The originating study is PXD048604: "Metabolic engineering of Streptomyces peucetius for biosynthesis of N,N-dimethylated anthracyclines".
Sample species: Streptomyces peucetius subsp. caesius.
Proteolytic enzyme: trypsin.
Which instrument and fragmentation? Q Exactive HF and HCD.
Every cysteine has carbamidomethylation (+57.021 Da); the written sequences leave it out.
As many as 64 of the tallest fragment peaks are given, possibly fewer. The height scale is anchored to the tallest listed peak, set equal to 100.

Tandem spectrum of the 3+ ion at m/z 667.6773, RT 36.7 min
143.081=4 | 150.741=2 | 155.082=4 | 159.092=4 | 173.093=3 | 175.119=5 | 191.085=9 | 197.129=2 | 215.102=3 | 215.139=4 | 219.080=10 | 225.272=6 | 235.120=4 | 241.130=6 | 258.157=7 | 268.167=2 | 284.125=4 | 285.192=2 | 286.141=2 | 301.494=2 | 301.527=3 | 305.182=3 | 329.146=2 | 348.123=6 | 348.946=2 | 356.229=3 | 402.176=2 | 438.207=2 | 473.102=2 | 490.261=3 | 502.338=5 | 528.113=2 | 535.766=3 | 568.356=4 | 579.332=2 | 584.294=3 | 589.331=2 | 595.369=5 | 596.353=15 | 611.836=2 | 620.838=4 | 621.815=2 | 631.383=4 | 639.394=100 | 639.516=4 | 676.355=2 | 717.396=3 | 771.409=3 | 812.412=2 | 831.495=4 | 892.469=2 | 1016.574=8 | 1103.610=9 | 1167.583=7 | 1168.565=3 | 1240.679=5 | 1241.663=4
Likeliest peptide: M[Oxidation]AEITAQHSGQTVETIIR
Assignment confidence: high
Modified residues: oxidation on M1
Chemical formula: C83H141N25O30S
Intensity explained: 26%
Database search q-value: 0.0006
Organism: Streptomyces peucetius
Precursor neutral mass: 2000.010 Da
Order not shown by the fragments: M1-A2, I4-Q7, G10-Q11, T12-V13, T15-I17
Labelled peaks:
143.081=4 ? | 150.741=2 ? | 155.082=4 b2-CH4SO+ | 159.092=4 ? | 173.093=3 ? | 175.119=5 y1+ | 191.085=9 a2+ | 197.129=2 ? | 215.102=3 ? | 215.139=4 ? | 219.080=10 b2+ | 225.272=6 ? | 235.120=4 ? | 241.130=6 ? | 258.157=7 ? | 268.167=2 ? | 284.125=4 b3-CH4SO+ | 285.192=2 ? | 286.141=2 ? | 301.494=2 ? | 301.527=3 ? | 305.182=3 ? | 329.146=2 ? | 348.123=6 b3+ | 348.946=2 ? | 356.229=3 ? | 402.176=2 ? | 438.207=2 internal-TAQH | 473.102=2 ? | 490.261=3 ? | 502.338=5 y4+ | 528.113=2 ? | 535.766=3 ? | 568.356=4 ? | 579.332=2 ? | 584.294=3 ? | 589.331=2 ? | 595.369=5 ? | 596.353=15 ? | 611.836=2 y11-H2O++ | 620.838=4 y11++ | 621.815=2 ? | 631.383=4 y5+ | 639.394=100 ? | 639.516=4 ? | 676.355=2 y12-NH3++ | 717.396=3 ? | 771.409=3 ? | 812.412=2 ? | 831.495=4 y7+ | 892.469=2 ? | 1016.574=8 y9+ | 1103.610=9 y10+ | 1167.583=7 ? | 1168.565=3 ? | 1240.679=5 y11+ | 1241.663=4 ?